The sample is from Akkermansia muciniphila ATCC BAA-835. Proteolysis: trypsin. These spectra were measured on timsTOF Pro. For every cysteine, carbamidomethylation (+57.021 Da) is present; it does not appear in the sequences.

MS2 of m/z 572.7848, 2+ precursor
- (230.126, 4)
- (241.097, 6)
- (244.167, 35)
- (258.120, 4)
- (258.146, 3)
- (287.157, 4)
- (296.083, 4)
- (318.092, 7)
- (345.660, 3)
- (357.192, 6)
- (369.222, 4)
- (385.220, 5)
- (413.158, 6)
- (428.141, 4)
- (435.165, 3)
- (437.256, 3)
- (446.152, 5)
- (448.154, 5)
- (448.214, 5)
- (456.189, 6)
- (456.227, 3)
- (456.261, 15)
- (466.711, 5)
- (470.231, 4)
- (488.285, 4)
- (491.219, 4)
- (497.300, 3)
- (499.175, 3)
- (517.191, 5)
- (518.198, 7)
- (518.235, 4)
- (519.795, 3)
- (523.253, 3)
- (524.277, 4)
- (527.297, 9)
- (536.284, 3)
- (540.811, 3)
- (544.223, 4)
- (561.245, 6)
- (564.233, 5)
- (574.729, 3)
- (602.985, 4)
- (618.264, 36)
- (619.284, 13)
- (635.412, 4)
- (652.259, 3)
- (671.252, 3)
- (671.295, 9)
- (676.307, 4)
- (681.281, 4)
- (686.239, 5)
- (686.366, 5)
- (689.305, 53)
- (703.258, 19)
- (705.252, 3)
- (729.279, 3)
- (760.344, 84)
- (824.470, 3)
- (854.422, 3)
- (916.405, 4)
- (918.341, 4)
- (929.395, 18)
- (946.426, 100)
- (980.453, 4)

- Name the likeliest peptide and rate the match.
  VVWAAGDSDPK, 99%

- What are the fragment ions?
  y2 = 244.167; y5 = 561.245; y6 = 618.264; y7 = 689.305; y8 = 760.344; y9 = 946.426; y10++ = 523.253; b3 = 385.220; b4 = 456.261; b5 = 527.297; y5-NH3 = 544.223; y7-H2O = 671.295; y9-NH3 = 929.395; b10-H2O = 980.453; int(DSD) = 318.092; int(VWA) = 357.192

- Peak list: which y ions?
  y2, y5, y6, y7, y8, y9 and y10.

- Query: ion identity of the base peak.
  mz=946.426; ion=y9; description=the last 9 residues (WAAGDSDPK), charge 1+

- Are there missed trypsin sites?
  Missed cleavages: none.